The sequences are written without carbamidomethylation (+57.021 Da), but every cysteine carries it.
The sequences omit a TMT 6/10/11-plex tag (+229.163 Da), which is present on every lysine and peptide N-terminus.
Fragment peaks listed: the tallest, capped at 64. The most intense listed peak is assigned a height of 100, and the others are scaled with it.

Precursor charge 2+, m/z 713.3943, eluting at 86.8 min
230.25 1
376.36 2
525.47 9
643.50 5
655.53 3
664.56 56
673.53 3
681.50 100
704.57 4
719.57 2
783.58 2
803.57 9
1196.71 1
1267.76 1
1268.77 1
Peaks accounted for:
y1 +K	376.36
y4 +FLM[Oxidation]	783.58
b5	643.50
p-18^2	704.57
Hits:
- PGGSDFLM[Oxidation]K, probability 65%
- other, probability 35%

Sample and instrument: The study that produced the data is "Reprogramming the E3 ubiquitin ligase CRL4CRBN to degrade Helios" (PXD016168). The sample material stems from Homo sapiens. Sample details: run type: fraction series; strain: Jurkat; material: cells; health: T-cell acute lymphoblastic leukemia cell line; time: 4 hours; tmt channels: vehicle (DMSO) x3, ALV1 1 µM, ALV2 1 µM; fraction: 19. The protease here was trypsin. Peptides were fragmented with CID and the spectra were recorded on Orbitrap Fusion Lumos. Fragment masses are of low resolution, good to about 0.5 m/z.